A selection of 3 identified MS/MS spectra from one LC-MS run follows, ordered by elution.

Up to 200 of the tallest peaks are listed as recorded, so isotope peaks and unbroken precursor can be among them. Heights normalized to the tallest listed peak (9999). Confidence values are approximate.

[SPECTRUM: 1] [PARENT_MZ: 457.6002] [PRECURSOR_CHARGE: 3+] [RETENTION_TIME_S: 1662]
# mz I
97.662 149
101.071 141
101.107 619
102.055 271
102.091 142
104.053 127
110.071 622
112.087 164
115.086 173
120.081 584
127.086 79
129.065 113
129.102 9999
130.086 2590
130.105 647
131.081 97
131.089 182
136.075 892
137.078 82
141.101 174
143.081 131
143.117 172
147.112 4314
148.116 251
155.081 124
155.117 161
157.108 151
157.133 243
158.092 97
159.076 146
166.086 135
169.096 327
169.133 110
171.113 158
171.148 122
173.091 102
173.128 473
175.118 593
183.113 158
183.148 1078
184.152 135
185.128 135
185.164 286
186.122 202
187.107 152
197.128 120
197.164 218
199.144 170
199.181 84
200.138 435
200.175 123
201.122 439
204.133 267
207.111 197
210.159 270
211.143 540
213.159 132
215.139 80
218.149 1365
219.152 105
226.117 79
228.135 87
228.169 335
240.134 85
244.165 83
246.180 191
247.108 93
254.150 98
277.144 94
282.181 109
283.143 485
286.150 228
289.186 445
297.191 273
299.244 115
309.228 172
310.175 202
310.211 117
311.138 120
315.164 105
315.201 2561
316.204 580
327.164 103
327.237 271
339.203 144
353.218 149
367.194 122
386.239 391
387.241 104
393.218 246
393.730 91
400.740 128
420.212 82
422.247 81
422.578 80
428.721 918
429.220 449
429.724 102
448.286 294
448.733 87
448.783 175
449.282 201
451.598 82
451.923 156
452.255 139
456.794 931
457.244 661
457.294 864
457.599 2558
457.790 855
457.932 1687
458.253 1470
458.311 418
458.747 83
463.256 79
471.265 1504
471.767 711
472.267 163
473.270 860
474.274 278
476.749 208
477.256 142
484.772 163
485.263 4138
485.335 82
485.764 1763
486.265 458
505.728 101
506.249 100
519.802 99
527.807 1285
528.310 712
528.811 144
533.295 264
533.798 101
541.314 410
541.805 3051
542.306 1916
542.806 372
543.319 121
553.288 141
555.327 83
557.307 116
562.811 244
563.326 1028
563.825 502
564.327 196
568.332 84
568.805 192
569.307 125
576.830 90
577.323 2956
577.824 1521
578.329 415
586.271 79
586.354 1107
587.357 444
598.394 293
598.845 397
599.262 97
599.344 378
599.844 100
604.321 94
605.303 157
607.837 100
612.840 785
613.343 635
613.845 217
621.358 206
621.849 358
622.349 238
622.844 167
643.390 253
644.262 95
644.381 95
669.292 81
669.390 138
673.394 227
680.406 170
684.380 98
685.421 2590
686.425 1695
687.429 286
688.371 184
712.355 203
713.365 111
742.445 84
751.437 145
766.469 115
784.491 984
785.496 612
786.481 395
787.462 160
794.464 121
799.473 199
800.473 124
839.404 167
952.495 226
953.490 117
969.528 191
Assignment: REGRAASAGLIAAK (very likely)
Precursor error: -0.2 ppm
Share of listed intensity explained: 50%
Backbone bonds with an ion: 6 of 13
Assigned peaks:
101.107,imm K
102.055,imm E
112.087,imm R-NH3
129.102,y_1-H2O+
130.086,y_1-NH3+
130.105,y_1-H2O+ iso1
131.089,y_1-NH3+ iso1
147.112,y_1+
148.116,y_1+ iso1
200.138,y_2-H2O+
201.122,y_2-NH3+
218.149,y_2+
219.152,y_2+ iso1
277.144,b_5-NH3++
286.150,b_2+
289.186,y_3+
420.212,b_9-NH3++
428.721,b_9++
429.220,b_9++ iso1
429.724,b_9++ iso2
451.598,parent-H2O+++
451.923,parent-NH3+++
452.255,parent-NH3+++ iso1
457.599,parent+++
457.932,parent+++ iso1
476.749,b_10-NH3++
485.263,b_10++
485.764,b_10++ iso1
486.265,b_10++ iso2
533.295,b_11-NH3++
533.798,b_11-NH3++ iso1
541.805,b_11++
542.306,b_11++ iso1
542.806,b_11++ iso2
543.319,y_12++
568.805,b_12-NH3++
569.307,b_12-NH3++ iso1
577.323,b_12++
577.824,b_12++ iso1
578.329,b_12++ iso2
612.840,b_13++
613.343,b_13++ iso1
613.845,b_13++ iso2
839.404,b_9-NH3+
952.495,b_10-NH3+
953.490,b_10-NH3+ iso1

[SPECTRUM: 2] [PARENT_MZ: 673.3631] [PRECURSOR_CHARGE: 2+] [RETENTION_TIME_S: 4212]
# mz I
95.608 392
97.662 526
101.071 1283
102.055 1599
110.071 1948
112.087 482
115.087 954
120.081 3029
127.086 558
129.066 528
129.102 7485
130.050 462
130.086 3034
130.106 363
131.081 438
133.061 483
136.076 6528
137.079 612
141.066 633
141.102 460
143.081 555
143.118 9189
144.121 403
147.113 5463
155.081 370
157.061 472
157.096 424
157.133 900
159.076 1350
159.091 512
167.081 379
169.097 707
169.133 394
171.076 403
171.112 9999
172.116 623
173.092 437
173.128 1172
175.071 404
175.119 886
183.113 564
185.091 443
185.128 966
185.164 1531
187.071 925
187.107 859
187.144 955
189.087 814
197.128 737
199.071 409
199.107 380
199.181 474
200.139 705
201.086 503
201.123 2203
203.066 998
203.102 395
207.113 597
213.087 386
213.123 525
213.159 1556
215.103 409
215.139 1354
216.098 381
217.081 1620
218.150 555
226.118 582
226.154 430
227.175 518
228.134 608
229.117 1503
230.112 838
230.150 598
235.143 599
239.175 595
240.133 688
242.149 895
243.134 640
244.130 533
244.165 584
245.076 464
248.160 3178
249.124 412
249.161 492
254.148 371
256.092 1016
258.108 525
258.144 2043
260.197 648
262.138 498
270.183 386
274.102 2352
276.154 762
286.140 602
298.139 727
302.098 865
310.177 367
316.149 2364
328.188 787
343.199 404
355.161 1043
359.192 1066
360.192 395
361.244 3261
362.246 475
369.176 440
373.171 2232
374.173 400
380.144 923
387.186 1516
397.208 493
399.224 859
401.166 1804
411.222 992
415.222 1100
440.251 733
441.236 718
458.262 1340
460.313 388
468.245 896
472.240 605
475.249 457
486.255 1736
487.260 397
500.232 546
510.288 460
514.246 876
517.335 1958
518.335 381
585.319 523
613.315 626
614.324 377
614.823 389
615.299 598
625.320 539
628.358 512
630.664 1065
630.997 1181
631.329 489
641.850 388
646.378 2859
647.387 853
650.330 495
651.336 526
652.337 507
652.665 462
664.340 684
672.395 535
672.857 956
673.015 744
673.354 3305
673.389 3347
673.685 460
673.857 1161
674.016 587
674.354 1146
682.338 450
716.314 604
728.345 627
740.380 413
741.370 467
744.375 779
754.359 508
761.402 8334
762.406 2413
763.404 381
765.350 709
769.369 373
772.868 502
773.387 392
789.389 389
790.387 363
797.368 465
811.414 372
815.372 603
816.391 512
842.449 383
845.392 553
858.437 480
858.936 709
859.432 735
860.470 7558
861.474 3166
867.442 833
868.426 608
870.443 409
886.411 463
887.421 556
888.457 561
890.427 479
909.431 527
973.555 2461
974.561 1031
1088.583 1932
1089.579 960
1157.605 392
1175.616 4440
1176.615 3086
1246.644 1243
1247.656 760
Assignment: VASDLVDEGVITK (near certain)
Precursor error: -1.5 ppm
Share of listed intensity explained: 60%
Backbone bonds with an ion: 12 of 12
Assigned peaks:
102.055,imm E
129.102,y_1-H2O+
130.086,y_1-NH3+
130.106,y_1-H2O+ iso1
131.081,internal AS-CO
141.066,internal AS-H2O
143.118,a_2+
144.121,a_2+ iso1
147.113,y_1+
157.096,internal GV
159.076,internal AS
171.112,b_2+
172.116,b_2+ iso1
175.071,internal SD-CO
185.164,internal LV-CO
187.071,internal EG
187.107,internal VD-CO
187.144,internal IT-CO
197.128,internal IT-H2O
201.123,internal DL-CO
203.066,internal SD
213.159,internal LV
215.103,internal VD
215.139,internal IT
217.081,internal DE-CO
229.117,internal DL
230.150,a_3+
240.133,b_3-H2O+
245.076,internal DE
248.160,y_2+
249.161,y_2+ iso1
256.092,internal ASD-H2O
258.144,b_3+
270.183,internal GVI
274.102,internal ASD
286.140,internal EGV
298.139,internal SDL-H2O
302.098,internal DEG
316.149,internal SDL
328.188,internal DLV
355.161,b_4-H2O+
361.244,y_3+
362.246,y_3+ iso1
373.171,b_4+
374.173,b_4+ iso1
387.186,internal ASDL
399.224,internal EGVI
401.166,internal VDEG
458.262,a_5+
460.313,y_4+
468.245,b_5-H2O+
486.255,b_5+
487.260,b_5+ iso1
517.335,y_5+
518.335,y_5+ iso1
585.319,b_6+
614.823,y_12-H2O++
646.378,y_6+
647.387,y_6+ iso1
682.338,b_7-H2O+
744.375,y_7-NH3+
761.402,y_7+
762.406,y_7+ iso1
763.404,y_7+ iso2
860.470,y_8+
861.474,y_8+ iso1
886.411,b_9+
973.555,y_9+
974.561,y_9+ iso1
1088.583,y_10+
1089.579,y_10+ iso1
1157.605,y_11-H2O+
1175.616,y_11+
1176.615,y_11+ iso1
1246.644,y_12+
1247.656,y_12+ iso1

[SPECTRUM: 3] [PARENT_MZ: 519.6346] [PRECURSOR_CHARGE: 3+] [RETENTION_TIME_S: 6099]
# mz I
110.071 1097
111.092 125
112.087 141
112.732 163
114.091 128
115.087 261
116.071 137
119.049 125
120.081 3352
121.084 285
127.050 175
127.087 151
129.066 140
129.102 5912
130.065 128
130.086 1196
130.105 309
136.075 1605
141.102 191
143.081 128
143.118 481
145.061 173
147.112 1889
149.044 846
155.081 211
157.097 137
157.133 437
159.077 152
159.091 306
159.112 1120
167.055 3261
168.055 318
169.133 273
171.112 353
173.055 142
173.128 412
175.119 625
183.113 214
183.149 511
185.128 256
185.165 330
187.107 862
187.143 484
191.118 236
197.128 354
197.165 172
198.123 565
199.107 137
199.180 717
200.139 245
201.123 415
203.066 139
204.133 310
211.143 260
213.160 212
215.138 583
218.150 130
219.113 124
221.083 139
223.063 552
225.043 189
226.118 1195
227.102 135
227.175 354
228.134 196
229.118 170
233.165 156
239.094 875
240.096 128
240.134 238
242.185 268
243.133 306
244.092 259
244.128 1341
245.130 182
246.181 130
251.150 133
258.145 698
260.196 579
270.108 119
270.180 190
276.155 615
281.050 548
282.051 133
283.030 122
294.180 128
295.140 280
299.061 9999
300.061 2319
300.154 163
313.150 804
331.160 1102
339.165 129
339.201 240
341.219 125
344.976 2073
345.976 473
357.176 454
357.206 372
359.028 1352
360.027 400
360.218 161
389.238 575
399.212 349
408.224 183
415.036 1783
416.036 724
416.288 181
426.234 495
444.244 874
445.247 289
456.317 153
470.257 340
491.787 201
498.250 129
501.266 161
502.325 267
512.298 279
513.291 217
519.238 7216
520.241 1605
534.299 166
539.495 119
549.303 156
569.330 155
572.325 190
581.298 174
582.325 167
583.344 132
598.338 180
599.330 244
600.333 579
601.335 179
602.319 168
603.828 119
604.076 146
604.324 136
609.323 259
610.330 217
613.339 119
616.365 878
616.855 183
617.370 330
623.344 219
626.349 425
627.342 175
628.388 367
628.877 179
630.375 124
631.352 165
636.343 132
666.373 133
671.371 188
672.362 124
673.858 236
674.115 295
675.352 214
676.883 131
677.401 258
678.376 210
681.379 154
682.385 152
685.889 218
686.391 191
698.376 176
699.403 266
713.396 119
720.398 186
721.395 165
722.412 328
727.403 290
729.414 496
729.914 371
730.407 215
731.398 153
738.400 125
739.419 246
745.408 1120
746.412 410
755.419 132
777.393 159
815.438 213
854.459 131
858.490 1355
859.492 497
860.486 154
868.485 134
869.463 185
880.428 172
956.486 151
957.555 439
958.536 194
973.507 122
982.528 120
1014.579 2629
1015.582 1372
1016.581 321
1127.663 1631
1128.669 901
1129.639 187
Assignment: VSDKIGVIENLLEK (near certain)
Precursor error: -0.1 ppm
Share of listed intensity explained: 31%
Backbone bonds with an ion: 13 of 13
Assigned peaks:
129.102,y_1-H2O+
130.086,y_1-NH3+
130.105,y_1-H2O+ iso1
147.112,y_1+
159.112,a_2+
187.107,b_2+
258.145,y_2-H2O+
270.180,internal IGV
276.155,y_2+
313.150,internal SDK-H2O
331.160,internal SDK
339.165,internal IEN-H2O
341.219,internal NLL
357.176,internal IEN
389.238,y_3+
444.244,internal SDKI
445.247,internal SDKI iso1
470.257,internal IENL
502.325,y_4+
582.325,b_6-H2O+
600.333,b_6+
601.335,b_6+ iso1
616.365,y_5+
617.370,y_5+ iso1
628.388,y_11++
685.889,y_12++
686.391,y_12++ iso1
699.403,b_7+
727.403,y_6-H2O+
729.414,y_13++
729.914,y_13++ iso1
745.408,y_6+
746.412,y_6+ iso1
858.490,y_7+
859.492,y_7+ iso1
957.555,y_8+
1014.579,y_9+
1015.582,y_9+ iso1
1016.581,y_9+ iso2
1127.663,y_10+
1128.669,y_10+ iso1

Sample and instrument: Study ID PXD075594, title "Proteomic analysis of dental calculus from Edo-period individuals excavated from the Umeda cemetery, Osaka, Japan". The sample: organism: Homo sapiens; material: dental calculus (archaeological). The sample was digested using trypsin. Peptides were fragmented with HCD and the spectra were recorded on Q Exactive Plus.